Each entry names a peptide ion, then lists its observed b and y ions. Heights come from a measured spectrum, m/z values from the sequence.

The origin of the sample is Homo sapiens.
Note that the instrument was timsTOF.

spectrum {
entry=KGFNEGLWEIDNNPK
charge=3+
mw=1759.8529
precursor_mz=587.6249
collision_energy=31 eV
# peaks
m/z 350.685; int 435; annotation y(6) 2+
m/z 466.735; int 889; annotation b(8) 2+
m/z 472.251; int 265; annotation y(4)
m/z 587.278; int 330; annotation y(5)
m/z 633.299; int 305; annotation b(6)
m/z 700.362; int 659; annotation y(6)
m/z 746.383; int 410; annotation b(7)
m/z 788.376; int 230; annotation y(13) 2+
m/z 829.405; int 999; annotation y(7)
m/z 932.462; int 370; annotation b(8)
m/z 1015.484; int 200; annotation y(8)
m/z 1061.505; int 250; annotation b(9)
}

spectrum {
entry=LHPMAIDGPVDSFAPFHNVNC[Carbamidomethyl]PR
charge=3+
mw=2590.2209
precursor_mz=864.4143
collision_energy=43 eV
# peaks
m/z 251.150; int 325; annotation b(2)
m/z 448.711; int 280; annotation y(7) 2+
m/z 550.281; int 833; annotation b(5)
m/z 570.772; int 999; annotation y(9) 2+
m/z 606.291; int 764; annotation y(10) 2+
m/z 723.341; int 333; annotation y(12) 2+
m/z 759.357; int 386; annotation y(6)
m/z 778.392; int 681; annotation b(7)
m/z 835.413; int 560; annotation b(8)
m/z 848.414; int 189; annotation b(16) 2+
m/z 896.416; int 303; annotation y(7)
m/z 907.426; int 620; annotation y(16) 2+
m/z 964.939; int 272; annotation y(17) 2+
m/z 1023.499; int 386; annotation b(19) 2+
m/z 1057.000; int 462; annotation y(19) 2+
m/z 1140.537; int 250; annotation y(9)
m/z 1171.046; int 424; annotation y(21) 2+
}

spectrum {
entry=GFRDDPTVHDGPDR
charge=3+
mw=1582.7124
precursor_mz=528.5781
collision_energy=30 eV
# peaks
m/z 344.656; int 763; annotation b(6) 2+
m/z 348.657; int 944; annotation y(6) 2+
m/z 444.220; int 390; annotation y(4)
m/z 497.241; int 772; annotation y(9) 2+
m/z 559.247; int 445; annotation y(5)
m/z 570.757; int 608; annotation b(10) 2+
m/z 591.252; int 999; annotation b(5)
m/z 688.305; int 463; annotation b(6)
m/z 690.319; int 954; annotation y(12) 2+
m/z 696.306; int 82; annotation y(6)
m/z 789.353; int 409; annotation b(7)
m/z 888.421; int 454; annotation b(8)
m/z 896.422; int 436; annotation y(8)
}

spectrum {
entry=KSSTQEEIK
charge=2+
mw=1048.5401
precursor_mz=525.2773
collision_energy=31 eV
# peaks
m/z 260.197; int 523; annotation y(2)
m/z 389.239; int 272; annotation y(3)
m/z 404.214; int 247; annotation b(4)
m/z 518.282; int 530; annotation y(4)
m/z 532.273; int 39; annotation b(5)
m/z 646.341; int 498; annotation y(5)
m/z 661.315; int 132; annotation b(6)
m/z 747.388; int 111; annotation y(6)
m/z 790.358; int 999; annotation b(7)
m/z 834.420; int 337; annotation y(7)
m/z 903.442; int 315; annotation b(8)
m/z 921.452; int 540; annotation y(8)
}

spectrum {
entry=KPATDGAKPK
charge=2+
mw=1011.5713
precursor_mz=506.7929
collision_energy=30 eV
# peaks
m/z 244.166; int 940; annotation y(2)
m/z 297.192; int 579; annotation b(3)
m/z 443.298; int 999; annotation y(4)
m/z 570.288; int 512; annotation b(6)
m/z 615.346; int 772; annotation y(6)
m/z 641.325; int 638; annotation b(7)
m/z 716.394; int 554; annotation y(7)
m/z 769.420; int 965; annotation b(8)
m/z 787.431; int 285; annotation y(8)
m/z 884.484; int 411; annotation y(9)
}

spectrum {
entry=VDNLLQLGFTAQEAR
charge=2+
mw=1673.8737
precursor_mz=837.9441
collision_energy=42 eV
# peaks
m/z 329.146; int 212; annotation b(3)
m/z 375.199; int 965; annotation y(3)
m/z 442.230; int 999; annotation b(4)
m/z 503.257; int 694; annotation y(4)
m/z 555.314; int 415; annotation b(5)
m/z 574.294; int 863; annotation y(5)
m/z 675.342; int 508; annotation y(6)
m/z 683.372; int 567; annotation b(6)
m/z 796.456; int 296; annotation b(7)
m/z 822.410; int 779; annotation y(7)
m/z 853.478; int 737; annotation b(8)
m/z 879.432; int 694; annotation y(8)
m/z 992.516; int 279; annotation y(9)
m/z 1120.575; int 584; annotation y(10)
m/z 1233.659; int 466; annotation y(11)
}

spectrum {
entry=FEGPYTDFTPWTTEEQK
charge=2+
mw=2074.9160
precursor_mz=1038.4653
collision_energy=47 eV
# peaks
m/z 275.171; int 513; annotation y(2)
m/z 334.140; int 469; annotation b(3)
m/z 404.214; int 327; annotation y(3)
m/z 533.257; int 610; annotation y(4)
m/z 594.256; int 407; annotation b(5)
m/z 634.304; int 486; annotation y(5)
m/z 695.304; int 575; annotation b(6)
m/z 735.352; int 999; annotation y(6)
m/z 810.330; int 239; annotation b(7)
m/z 921.431; int 371; annotation y(7)
m/z 957.399; int 80; annotation b(8)
m/z 1018.484; int 672; annotation y(8)
m/z 1058.447; int 203; annotation b(9)
m/z 1119.532; int 345; annotation y(9)
m/z 1266.600; int 416; annotation y(10)
m/z 1341.579; int 318; annotation b(11)
m/z 1381.627; int 88; annotation y(11)
m/z 1482.675; int 380; annotation y(12)
}

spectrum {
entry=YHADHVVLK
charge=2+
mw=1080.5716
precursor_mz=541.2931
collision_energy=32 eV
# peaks
m/z 301.130; int 509; annotation b(2)
m/z 372.167; int 400; annotation b(3)
m/z 487.194; int 406; annotation b(4)
m/z 595.393; int 527; annotation y(5)
m/z 624.253; int 539; annotation b(5)
m/z 710.420; int 260; annotation y(6)
m/z 723.321; int 321; annotation b(6)
m/z 781.457; int 999; annotation y(7)
m/z 918.516; int 242; annotation y(8)
m/z 935.473; int 388; annotation b(8)
}

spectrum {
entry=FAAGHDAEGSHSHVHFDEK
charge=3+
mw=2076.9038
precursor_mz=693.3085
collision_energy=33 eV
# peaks
m/z 219.113; int 576; annotation b(2)
m/z 276.155; int 408; annotation y(2)
m/z 347.171; int 199; annotation b(4)
m/z 391.182; int 479; annotation y(3)
m/z 400.172; int 265; annotation b(8) 2+
m/z 484.230; int 336; annotation b(5)
m/z 538.251; int 708; annotation y(4)
m/z 540.728; int 459; annotation b(11) 2+
m/z 568.268; int 581; annotation y(9) 2+
m/z 584.244; int 647; annotation b(12) 2+
m/z 599.257; int 999; annotation b(6)
m/z 640.294; int 433; annotation y(11) 2+
m/z 652.774; int 637; annotation b(13) 2+
m/z 670.294; int 245; annotation b(7)
m/z 675.310; int 362; annotation y(5)
m/z 702.308; int 775; annotation b(14) 2+
m/z 704.816; int 525; annotation y(12) 2+
m/z 740.334; int 270; annotation y(13) 2+
m/z 770.837; int 408; annotation b(15) 2+
m/z 774.378; int 336; annotation y(6)
m/z 797.848; int 627; annotation y(14) 2+
m/z 799.337; int 382; annotation b(8)
m/z 844.372; int 326; annotation b(16) 2+
m/z 856.358; int 229; annotation b(9)
m/z 866.377; int 484; annotation y(15) 2+
m/z 894.888; int 520; annotation y(16) 2+
m/z 901.885; int 504; annotation b(17) 2+
m/z 911.437; int 255; annotation y(7)
m/z 930.406; int 708; annotation y(17) 2+
m/z 943.390; int 224; annotation b(10)
m/z 966.406; int 688; annotation b(18) 2+
m/z 998.469; int 204; annotation y(8)
m/z 1135.528; int 133; annotation y(9)
m/z 1403.609; int 178; annotation b(14)
m/z 1408.624; int 184; annotation y(12)
}

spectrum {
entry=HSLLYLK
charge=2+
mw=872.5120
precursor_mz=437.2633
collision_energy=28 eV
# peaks
m/z 260.197; int 502; annotation y(2)
m/z 338.182; int 999; annotation b(3)
m/z 423.260; int 394; annotation y(3)
m/z 451.266; int 230; annotation b(4)
m/z 536.344; int 406; annotation y(4)
m/z 614.330; int 896; annotation b(5)
m/z 727.414; int 472; annotation b(6)
}